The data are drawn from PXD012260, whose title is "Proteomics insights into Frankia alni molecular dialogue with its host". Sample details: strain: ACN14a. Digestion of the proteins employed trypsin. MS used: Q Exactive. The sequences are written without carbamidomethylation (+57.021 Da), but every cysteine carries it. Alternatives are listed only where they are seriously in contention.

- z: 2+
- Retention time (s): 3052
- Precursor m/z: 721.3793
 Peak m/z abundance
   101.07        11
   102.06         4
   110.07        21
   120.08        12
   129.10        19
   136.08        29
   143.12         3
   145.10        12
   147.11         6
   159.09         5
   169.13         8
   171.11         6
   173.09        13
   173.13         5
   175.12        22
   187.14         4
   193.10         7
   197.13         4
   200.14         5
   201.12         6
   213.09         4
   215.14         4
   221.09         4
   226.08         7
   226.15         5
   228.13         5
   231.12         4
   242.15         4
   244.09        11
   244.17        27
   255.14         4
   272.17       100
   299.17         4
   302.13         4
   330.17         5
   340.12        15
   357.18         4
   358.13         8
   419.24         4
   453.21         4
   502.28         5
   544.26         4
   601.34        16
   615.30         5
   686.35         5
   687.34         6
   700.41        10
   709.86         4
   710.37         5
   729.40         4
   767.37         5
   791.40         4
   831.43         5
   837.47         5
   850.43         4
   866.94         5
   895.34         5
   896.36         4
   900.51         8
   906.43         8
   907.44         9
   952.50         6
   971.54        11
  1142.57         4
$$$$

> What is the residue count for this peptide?
The peptide is 13 residues long.

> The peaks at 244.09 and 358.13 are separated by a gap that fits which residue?
That is a gap of 114.04, so it matches asparagine (N) (residue mass 114.04).

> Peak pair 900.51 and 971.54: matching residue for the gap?
For a gap of 71.03, the match is alanine (A), with residue mass 71.04.

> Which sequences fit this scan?
ENNLADVSIEIPK, almost certain, 99%

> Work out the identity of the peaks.
102.06 = a1, 129.10 = y1-H2O, 147.11 = y1, 226.08 = b2-H2O, 226.15 = y2-H2O, 244.09 = b2, 244.17 = y2, 340.12 = b3-H2O, 358.13 = b3, 453.21 = b4-H2O, 900.51 = y8, 971.54 = y9

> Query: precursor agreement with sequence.
Error -1.4 ppm vs. calculated m/z 721.3803.

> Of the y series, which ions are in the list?
y1, y2, y8 and y9.

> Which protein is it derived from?
UvrABC system protein A (FRAAL0271, Q0RTZ7), residues 34 to 46.